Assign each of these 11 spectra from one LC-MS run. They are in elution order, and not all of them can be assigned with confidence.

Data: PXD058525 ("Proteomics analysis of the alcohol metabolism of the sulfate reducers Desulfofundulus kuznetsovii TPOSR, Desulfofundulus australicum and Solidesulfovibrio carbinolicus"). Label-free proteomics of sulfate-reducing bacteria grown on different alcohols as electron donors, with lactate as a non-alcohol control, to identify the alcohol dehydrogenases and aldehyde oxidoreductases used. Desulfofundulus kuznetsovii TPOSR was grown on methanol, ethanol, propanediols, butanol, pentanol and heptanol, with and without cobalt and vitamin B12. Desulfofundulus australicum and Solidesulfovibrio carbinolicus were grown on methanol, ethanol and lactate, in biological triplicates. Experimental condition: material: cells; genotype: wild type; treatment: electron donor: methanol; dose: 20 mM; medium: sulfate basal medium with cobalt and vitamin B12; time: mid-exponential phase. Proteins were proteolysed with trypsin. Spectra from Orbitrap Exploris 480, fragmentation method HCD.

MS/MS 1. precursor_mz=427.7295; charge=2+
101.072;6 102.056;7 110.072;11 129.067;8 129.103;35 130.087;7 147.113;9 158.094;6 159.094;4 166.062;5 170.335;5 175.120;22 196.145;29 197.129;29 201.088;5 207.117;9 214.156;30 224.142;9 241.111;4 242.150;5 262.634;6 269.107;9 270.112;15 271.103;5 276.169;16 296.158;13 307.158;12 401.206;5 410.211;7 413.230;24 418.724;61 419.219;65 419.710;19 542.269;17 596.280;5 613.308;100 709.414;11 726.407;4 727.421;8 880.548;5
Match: QIAEHTR
Certainty: 0.85
Other possibilities: -
Theoretical neutral mass: 853.4406 Da
Mass error: +4.5 ppm
Source protein: histidine kinase (C3Y92_14505, A0A4P6HSK3)
Neutral mass: 853.444 Da
Order not fixed by the main ion series: Q1-I2
Identified fragments:
101.072;6(a1) 102.056;7(imm E) 110.072;11(imm H) 129.067;8(none) 129.103;35(none) 130.087;7(none) 147.113;9(none) 158.094;6(y1-NH3) 159.094;4(none) 166.062;5(none) 170.335;5(none) 175.120;22(y1) 196.145;29(none) 197.129;29(none) 201.088;5(internal AE) 207.117;9(none) 214.156;30(a2) 224.142;9(b2-H2O) 241.111;4(none) 242.150;5(b2) 262.634;6(y4-H2O²⁺) 269.107;9(none) 270.112;15(none) 271.103;5(none) 276.169;16(y2) 296.158;13(b3-NH3) 307.158;12(y5²⁺) 401.206;5(none) 410.211;7(none) 413.230;24(y3) 418.724;61(p-H2O²⁺) 419.219;65(p-NH3²⁺) 419.710;19(none) 542.269;17(y4) 596.280;5(y5-NH3) 613.308;100(y5) 709.414;11(none) 726.407;4(none) 727.421;8(none) 880.548;5(none)

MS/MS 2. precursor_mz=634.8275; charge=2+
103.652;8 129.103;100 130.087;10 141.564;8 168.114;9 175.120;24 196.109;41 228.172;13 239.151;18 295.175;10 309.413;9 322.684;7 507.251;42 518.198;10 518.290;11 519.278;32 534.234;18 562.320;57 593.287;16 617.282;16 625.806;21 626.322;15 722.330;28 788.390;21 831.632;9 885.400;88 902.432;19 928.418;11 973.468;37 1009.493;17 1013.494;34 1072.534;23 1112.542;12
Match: GVVKYETESTR
Certainty: 0.90
Other possibilities: -
Theoretical neutral mass: 1267.6408 Da
Mass error: -0.3 ppm
Source protein: Histone deacetylase (C3Y92_19705, A0A4P6HPW3)
Neutral mass: 1267.640 Da
Order not fixed by the main ion series: G1-V3, T7-T10
Identified fragments:
103.652;8(none) 129.103;100(a2) 130.087;10(none) 141.564;8(none) 168.114;9(none) 175.120;24(y1) 196.109;41(none) 228.172;13(a3) 239.151;18(none) 295.175;10(none) 309.413;9(none) 322.684;7(none) 507.251;42(y8²⁺) 518.198;10(none) 518.290;11(none) 519.278;32(none) 534.234;18(none) 562.320;57(none) 593.287;16(y5) 617.282;16(none) 625.806;21(none) 626.322;15(p-NH3²⁺) 722.330;28(y6) 788.390;21(none) 831.632;9(none) 885.400;88(y7) 902.432;19(none) 928.418;11(none) 973.468;37(none) 1009.493;17(none) 1013.494;34(y8) 1072.534;23(none) 1112.542;12(none)

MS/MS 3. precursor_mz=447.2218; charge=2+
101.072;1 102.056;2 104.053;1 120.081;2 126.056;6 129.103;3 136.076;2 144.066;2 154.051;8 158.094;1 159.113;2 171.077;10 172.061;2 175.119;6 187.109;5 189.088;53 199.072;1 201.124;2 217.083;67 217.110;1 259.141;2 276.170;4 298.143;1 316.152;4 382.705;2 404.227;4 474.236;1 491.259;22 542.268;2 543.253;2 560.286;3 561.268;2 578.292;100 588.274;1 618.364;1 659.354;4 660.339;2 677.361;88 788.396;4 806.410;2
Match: unassigned
Neutral mass: 892.429 Da

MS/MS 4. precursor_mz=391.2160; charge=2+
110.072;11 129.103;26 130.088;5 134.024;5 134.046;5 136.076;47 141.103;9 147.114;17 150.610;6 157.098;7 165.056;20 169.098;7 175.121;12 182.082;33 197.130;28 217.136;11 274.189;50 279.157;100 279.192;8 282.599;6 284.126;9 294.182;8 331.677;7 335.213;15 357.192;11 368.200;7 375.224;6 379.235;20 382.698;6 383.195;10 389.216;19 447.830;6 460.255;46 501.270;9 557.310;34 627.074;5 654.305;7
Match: no peptide assigned
Neutral mass: 780.417 Da

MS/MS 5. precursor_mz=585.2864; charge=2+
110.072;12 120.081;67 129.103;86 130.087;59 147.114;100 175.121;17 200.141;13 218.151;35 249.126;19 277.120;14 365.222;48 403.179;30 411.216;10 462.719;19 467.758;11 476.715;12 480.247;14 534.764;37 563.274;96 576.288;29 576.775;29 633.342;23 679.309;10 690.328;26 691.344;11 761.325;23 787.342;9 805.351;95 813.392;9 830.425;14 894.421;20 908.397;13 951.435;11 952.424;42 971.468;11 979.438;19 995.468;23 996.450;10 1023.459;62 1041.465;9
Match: no peptide assigned
Neutral mass: 1168.558 Da

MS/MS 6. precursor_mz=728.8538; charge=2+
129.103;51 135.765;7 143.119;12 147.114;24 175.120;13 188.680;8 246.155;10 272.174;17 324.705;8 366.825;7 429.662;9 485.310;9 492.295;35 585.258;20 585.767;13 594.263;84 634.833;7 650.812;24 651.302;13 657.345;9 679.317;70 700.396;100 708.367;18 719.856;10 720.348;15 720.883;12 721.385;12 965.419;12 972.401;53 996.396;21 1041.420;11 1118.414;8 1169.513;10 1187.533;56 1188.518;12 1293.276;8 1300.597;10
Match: no peptide assigned
Neutral mass: 1455.693 Da

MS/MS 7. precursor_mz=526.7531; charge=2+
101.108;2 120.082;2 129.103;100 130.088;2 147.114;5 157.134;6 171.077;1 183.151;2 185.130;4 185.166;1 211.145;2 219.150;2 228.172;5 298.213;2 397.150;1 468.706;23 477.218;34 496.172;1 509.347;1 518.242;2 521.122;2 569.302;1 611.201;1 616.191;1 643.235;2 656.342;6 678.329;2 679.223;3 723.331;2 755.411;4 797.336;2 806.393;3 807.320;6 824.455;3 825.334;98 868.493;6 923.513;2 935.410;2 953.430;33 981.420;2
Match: no peptide assigned
Neutral mass: 1051.492 Da

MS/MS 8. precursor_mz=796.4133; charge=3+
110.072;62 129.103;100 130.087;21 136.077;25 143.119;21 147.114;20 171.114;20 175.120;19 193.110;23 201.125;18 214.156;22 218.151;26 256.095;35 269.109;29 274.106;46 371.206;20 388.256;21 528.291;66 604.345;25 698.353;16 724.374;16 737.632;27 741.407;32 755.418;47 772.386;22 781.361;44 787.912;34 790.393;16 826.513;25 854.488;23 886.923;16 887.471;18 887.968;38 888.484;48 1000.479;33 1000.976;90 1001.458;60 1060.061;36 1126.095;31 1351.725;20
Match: HMGLVSNREHDAVDPILDGIAK
Certainty: 0.60
Other possibilities: -
Neutral mass: 2386.218 Da
Identified fragments:
110.072;62(imm H) 129.103;100(y1-H2O) 130.087;21(y1-NH3) 136.077;25(none) 143.119;21(none) 147.114;20(y1) 171.114;20(none) 175.120;19(none) 193.110;23(none) 201.125;18(y2-NH3) 214.156;22(none) 218.151;26(y2) 256.095;35(none) 269.109;29(b2) 274.106;46(none) 371.206;20(none) 388.256;21(y4) 528.291;66(none) 604.345;25(none) 698.353;16(none) 724.374;16(none) 737.632;27(none) 741.407;32(none) 755.418;47(none) 772.386;22(none) 781.361;44(b14²⁺) 787.912;34(none) 790.393;16(p-H2O³⁺) 826.513;25(y8) 854.488;23(none) 886.923;16(none) 887.471;18(none) 887.968;38(none) 888.484;48(none) 1000.479;33(b18²⁺) 1000.976;90(none) 1001.458;60(none) 1060.061;36(y20²⁺) 1126.095;31(none) 1351.725;20(none)

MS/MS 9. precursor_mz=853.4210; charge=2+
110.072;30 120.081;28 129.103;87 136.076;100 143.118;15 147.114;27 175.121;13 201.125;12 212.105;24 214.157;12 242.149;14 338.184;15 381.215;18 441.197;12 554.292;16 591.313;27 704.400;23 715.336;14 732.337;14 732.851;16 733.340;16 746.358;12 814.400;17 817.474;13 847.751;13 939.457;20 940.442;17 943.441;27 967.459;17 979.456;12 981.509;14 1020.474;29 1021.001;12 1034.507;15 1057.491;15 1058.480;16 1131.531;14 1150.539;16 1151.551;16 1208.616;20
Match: not identified
Neutral mass: 1704.827 Da

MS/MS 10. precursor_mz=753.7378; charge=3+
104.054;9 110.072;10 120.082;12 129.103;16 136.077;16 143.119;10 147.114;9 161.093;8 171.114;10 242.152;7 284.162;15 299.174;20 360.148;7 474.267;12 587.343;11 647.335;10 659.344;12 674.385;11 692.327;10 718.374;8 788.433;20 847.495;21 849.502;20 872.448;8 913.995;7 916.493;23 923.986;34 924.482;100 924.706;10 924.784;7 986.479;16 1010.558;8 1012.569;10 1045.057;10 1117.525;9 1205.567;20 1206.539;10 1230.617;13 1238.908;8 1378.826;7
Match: AAEASIKEADMLLQNSLGELR
Certainty: 0.90
Other possibilities: -
Theoretical neutral mass: 2258.1576 Da
Mass error: +15.0 ppm
Source protein: Uncharacterized protein (C3Y92_18340, A0A4P6HSC5)
Neutral mass: 2258.192 Da
Order not fixed by the main ion series: A1-D10, G18-R21
Identified fragments:
104.054;9(imm M) 110.072;10(none) 120.082;12(none) 129.103;16(none) 136.077;16(none) 143.119;10(none) 147.114;9(none) 161.093;8(none) 171.114;10(none) 242.152;7(none) 284.162;15(none) 299.174;20(none) 360.148;7(none) 474.267;12(y4) 587.343;11(y5) 647.335;10(none) 659.344;12(none) 674.385;11(y6) 692.327;10(none) 718.374;8(none) 788.433;20(y7) 847.495;21(none) 849.502;20(none) 872.448;8(none) 913.995;7(none) 916.493;23(y8) 923.986;34(none) 924.482;100(none) 924.706;10(none) 924.784;7(none) 986.479;16(b10) 1010.558;8(none) 1012.569;10(none) 1045.057;10(none) 1117.525;9(b11) 1205.567;20(none) 1206.539;10(none) 1230.617;13(b12) 1238.908;8(none) 1378.826;7(none)

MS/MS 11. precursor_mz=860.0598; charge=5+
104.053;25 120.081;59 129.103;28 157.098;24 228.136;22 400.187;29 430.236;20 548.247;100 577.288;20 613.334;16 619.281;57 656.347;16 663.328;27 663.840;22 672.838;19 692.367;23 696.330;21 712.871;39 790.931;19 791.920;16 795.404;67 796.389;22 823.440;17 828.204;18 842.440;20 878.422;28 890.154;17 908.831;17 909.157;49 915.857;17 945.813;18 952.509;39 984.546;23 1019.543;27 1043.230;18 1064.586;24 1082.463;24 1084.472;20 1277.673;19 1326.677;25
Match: none found
Neutral mass: 4295.263 Da